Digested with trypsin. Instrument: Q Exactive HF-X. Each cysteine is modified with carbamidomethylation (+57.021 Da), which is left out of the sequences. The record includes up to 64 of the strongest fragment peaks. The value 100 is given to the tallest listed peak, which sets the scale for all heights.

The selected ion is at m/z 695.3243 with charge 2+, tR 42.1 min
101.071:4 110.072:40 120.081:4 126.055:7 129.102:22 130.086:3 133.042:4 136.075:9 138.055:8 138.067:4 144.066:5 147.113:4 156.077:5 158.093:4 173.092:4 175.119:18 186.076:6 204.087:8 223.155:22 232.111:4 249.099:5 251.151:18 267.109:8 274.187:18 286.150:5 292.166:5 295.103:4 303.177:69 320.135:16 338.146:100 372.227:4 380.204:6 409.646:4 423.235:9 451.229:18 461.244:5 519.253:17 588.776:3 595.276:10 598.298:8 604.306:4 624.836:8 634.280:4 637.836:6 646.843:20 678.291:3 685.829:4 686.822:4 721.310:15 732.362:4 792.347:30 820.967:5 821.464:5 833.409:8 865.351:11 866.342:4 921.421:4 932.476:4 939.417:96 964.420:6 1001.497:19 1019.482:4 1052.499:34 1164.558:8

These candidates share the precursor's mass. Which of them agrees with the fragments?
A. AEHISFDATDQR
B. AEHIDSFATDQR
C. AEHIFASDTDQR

C
Looking at matched b and y ions, we get 8 for A, 8 for B and 11 for C.

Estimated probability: 99%
Labelled peaks:
338.146: b3
939.417: y8
303.177: y2
110.072: immonium H
1052.499: y9
792.347: y7
223.155: int(HI-CO)
251.151: int(HI)
451.229: b4
175.119: y1
519.253: y4
320.135: b3-H2O
721.310: y6
423.235: a4
598.298: b5
267.109: int(EH)
286.150: y2-NH3
249.099: int(EH-H2O)
173.092: a2
101.071: immonium Q
120.081: immonium F
158.093: y1-NH3
634.280: y5